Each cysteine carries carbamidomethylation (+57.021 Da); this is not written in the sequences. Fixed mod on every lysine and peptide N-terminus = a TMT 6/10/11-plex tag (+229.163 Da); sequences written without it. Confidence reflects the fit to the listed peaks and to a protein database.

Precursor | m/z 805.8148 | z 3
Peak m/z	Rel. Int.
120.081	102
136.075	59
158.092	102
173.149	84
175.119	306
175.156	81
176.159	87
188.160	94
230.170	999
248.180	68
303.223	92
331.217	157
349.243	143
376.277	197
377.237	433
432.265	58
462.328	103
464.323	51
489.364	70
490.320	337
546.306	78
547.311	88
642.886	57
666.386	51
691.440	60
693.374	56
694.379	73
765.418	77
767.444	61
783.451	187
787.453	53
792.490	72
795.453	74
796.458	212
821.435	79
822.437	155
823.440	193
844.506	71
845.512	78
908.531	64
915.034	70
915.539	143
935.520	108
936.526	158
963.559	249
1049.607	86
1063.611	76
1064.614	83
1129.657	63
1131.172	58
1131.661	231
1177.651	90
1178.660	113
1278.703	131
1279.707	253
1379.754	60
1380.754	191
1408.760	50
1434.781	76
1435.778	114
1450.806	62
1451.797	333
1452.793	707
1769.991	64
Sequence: FLPPENKPLETAMLK
Confidence: high, 99%
Modified residues: only the fixed ones; Elemental formula: C104[13C]12H190N21[15N]3O28S; Calculated mass: 2414.4216 Da; Share of listed intensity explained: 37%; Protein: Breast cancer anti-estrogen resistance protein 3 (BCAR3, O75815); Residues: 524-538; Species: Homo sapiens; Observed mass: 2414.423 Da
Fragment assignments:
mz,ion
120.081,F immonium
230.170,cleaved tag
349.243,a1
376.277,y1
377.237,b1
462.328,a2
489.364,y2
490.320,b2
642.886,b7^2+
691.440,y4
792.490,y5
795.453,b5-H2O
915.034,y12^2+
915.539,y12^2+ isotope
963.559,y13^2+
1131.661,y8

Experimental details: Sample: Homo sapiens. Cell pellets lysed in SDT buffer, FASP trypsin digestion, TMT 6-plex labelling, high-pH reverse-phase fractionation, nanoLC C18 separation, Orbitrap data-dependent top10 HCD acquisition in positive mode. Experimental condition: strain: SaOS-2; material: osteosarcoma cells; tmt mix: MST4 overexpression and empty vector control, three replicates each. Enzymatic digestion was performed using trypsin. The measurements used Orbitrap Fusion as the mass spectrometer and HCD for fragmentation.